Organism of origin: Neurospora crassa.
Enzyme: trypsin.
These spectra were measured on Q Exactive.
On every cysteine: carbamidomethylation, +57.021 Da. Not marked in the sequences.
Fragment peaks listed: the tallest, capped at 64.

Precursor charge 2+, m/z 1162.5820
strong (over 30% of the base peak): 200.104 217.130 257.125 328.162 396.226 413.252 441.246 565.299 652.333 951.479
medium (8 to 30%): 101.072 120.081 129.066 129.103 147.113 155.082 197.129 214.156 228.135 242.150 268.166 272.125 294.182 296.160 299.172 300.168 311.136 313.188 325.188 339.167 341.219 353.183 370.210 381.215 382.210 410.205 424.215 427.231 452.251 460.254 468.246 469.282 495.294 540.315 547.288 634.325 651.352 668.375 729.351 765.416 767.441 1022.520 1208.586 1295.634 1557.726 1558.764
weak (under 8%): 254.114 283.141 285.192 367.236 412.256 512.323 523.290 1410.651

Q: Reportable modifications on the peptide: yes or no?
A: No.

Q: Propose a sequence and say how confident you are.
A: AGAQIVQVFDSWAGELSPSSFK
Confidence in the match: 0.99
Lower-ranked matches: n/a

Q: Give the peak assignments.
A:
m/z 101.072: a_2
m/z 120.081: immonium F
m/z 129.066: b_2
m/z 129.103: y_1-H2O
m/z 147.113: y_1
m/z 200.104: b_3
m/z 214.156: int(QI-CO)
m/z 228.135: int(VQ)
m/z 242.150: int(QI)
m/z 254.114: int(SPS-H2O)
m/z 257.125: int(GAQ)
m/z 272.125: int(SPS)
m/z 294.182: y_2
m/z 300.168: a_4
m/z 311.136: b_4-NH3
m/z 313.188: int(AQI)
m/z 328.162: b_4
m/z 341.219: int(QIV)
m/z 370.210: int(GAQI)
m/z 381.215: y_3
m/z 412.256: int(AQIV)
m/z 413.252: a_5
m/z 424.215: b_5-NH3
m/z 441.246: b_5
m/z 468.246: y_4
m/z 512.323: a_6
m/z 523.290: b_6-NH3
m/z 540.315: b_6
m/z 547.288: y_5-H2O
m/z 565.299: y_5
m/z 634.325: y_6-H2O
m/z 651.352: b_7-NH3
m/z 652.333: y_6
m/z 668.375: b_7
m/z 765.416: y_7
m/z 767.441: b_8
m/z 951.479: y_9
m/z 1022.520: y_10
m/z 1208.586: y_11
m/z 1295.634: y_12
m/z 1410.651: y_13
m/z 1557.726: y_14

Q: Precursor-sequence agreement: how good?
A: theoretical_mz=1162.5815; error=+0.4 ppm.

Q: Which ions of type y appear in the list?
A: y1, y2, y3, y4, y5, y6, y7, y9, y10, y11, y12, y13 and y14.

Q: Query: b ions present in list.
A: b2, b3, b4, b5, b6, b7 and b8.

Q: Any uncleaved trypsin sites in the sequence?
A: None present.